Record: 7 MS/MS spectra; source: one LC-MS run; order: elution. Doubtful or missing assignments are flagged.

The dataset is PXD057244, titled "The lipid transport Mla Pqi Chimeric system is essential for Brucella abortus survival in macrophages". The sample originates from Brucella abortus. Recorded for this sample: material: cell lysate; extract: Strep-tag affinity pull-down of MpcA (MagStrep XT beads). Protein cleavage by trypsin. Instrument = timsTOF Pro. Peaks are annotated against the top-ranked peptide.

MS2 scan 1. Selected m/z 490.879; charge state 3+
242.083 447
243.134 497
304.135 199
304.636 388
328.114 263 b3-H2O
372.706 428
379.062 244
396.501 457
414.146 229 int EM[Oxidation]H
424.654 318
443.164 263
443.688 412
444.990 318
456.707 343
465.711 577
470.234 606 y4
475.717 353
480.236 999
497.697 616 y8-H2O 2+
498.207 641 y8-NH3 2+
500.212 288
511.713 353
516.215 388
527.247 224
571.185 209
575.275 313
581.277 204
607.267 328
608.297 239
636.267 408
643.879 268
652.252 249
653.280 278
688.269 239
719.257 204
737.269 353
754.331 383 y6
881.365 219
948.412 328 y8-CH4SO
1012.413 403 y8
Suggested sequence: EESIEEM[Oxidation]HHADK (90%)

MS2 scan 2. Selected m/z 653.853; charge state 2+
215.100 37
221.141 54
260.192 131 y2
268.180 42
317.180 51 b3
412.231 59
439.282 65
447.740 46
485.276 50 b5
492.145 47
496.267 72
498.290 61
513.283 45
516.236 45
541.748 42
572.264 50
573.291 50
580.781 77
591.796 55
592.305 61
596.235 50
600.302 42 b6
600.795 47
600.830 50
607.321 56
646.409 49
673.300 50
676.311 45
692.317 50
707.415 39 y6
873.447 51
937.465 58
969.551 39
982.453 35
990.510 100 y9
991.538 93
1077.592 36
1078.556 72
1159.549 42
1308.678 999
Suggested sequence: TKSPADGKFDLK (90%)

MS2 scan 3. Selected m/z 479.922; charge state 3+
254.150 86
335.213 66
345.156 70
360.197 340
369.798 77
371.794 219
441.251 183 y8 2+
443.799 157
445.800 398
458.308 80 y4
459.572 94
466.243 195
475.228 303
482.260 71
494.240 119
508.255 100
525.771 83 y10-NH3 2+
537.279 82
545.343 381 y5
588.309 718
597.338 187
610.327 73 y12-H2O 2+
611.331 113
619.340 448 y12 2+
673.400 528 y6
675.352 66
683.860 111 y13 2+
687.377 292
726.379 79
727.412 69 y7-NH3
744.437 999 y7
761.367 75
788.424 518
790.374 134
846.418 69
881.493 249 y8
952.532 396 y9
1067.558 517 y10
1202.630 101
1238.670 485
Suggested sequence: AEGLDAHAQSVAIR (99%)

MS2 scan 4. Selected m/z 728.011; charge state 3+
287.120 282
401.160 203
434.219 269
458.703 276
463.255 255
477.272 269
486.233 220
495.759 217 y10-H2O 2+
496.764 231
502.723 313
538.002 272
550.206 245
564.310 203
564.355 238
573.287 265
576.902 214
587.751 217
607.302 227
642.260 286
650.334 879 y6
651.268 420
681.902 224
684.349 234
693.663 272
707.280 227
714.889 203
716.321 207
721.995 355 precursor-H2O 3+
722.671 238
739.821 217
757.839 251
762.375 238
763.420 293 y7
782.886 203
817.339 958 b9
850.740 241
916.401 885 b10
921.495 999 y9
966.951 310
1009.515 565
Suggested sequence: SQADEASAGVSGNSGTISSLESK (60%)

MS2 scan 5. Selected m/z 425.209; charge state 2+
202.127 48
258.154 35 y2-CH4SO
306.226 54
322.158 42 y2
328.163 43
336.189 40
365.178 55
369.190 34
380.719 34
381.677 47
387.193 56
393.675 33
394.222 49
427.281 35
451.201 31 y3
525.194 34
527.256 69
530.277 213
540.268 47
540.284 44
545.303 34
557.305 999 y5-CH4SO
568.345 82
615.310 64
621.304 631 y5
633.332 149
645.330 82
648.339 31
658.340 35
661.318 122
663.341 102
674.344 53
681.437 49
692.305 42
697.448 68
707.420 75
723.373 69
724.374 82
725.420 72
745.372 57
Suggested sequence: DIGIEM[Oxidation]R (95%)

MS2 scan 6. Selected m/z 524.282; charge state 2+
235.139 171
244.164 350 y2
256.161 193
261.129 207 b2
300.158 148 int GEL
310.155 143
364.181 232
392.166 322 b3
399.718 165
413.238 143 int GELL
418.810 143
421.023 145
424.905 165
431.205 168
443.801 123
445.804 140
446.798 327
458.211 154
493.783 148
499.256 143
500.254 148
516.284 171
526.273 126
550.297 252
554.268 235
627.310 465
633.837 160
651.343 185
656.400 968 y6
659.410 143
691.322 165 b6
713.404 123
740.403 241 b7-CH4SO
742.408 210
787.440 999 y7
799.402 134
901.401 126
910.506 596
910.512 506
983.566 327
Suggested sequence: M[Oxidation]IMGELLPK (99%)

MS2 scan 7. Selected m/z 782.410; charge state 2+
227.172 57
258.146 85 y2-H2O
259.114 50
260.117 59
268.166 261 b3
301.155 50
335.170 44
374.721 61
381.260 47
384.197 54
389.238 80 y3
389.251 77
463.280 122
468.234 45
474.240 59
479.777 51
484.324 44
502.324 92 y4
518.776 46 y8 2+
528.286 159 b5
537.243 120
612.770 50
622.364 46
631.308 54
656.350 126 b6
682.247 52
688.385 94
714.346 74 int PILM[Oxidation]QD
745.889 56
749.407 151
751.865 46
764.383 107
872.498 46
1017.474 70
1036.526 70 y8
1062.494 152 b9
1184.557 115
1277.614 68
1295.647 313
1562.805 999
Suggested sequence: GPILM[Oxidation]QDYQLIEK (90%)